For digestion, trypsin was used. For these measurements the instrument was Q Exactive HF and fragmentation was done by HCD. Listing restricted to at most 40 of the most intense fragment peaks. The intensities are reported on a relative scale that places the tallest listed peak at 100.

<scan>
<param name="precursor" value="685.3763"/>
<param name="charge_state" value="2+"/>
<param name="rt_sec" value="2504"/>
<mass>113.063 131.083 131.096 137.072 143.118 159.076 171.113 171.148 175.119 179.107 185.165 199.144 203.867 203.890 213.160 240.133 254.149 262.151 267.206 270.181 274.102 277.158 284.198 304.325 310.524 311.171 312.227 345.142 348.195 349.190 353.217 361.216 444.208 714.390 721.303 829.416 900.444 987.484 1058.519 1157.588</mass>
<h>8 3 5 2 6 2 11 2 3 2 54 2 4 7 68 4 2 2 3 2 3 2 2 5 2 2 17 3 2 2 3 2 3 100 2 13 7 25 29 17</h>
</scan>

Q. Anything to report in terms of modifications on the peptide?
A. Nope.

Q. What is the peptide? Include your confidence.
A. LVVASADPNAAVSR
Estimated confidence: near certain

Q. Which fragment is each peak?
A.
mz,ion
131.083,internal-AS-CO
143.118,internal-VA-CO
159.076,internal-AS
171.113,internal-VA
171.148,internal-VV-CO
175.119,y1
185.165,a2
199.144,internal-VV
213.160,b2
262.151,y2
270.181,internal-VVA
274.102,internal-SAD
312.227,b3
345.142,internal-ASAD
349.190,y7-NH3++
361.216,y3
714.390,y7
829.416,y8
900.444,y9
987.484,y10
1058.519,y11
1157.588,y12